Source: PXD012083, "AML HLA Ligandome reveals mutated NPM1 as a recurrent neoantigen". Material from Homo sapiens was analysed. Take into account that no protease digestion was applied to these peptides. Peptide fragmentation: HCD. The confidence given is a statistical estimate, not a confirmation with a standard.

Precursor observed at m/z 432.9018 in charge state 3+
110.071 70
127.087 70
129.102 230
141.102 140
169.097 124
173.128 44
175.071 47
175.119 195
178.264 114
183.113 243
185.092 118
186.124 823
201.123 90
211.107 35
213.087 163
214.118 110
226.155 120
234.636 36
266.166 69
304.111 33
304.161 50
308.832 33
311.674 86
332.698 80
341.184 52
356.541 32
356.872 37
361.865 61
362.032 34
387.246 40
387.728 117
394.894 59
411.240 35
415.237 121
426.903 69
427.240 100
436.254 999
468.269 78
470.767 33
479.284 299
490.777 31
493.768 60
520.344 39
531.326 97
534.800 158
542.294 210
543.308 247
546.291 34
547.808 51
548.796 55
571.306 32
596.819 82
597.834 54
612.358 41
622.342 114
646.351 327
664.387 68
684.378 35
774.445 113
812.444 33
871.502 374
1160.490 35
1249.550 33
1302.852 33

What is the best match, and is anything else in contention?
NVPDPKDVKER, 0.99

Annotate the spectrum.
175.119  y1 +R
304.161  y2 +E
531.326  y4 +VK
266.166  y4²⁺
646.351  y5 +D
774.445  y6 +K
387.728  y6²⁺
871.502  y7 +P
436.254  y7²⁺
493.768  y8²⁺ +D
542.294  y9²⁺ +P
361.865  y9³⁺
214.118  b2 +NV
186.124  a2
426.903  precursor-H2O³⁺
185.092  PD-CO internal
213.087  PD internal
226.155  PK internal
341.184  DPK internal
427.240  precursor-H2O³⁺ M+1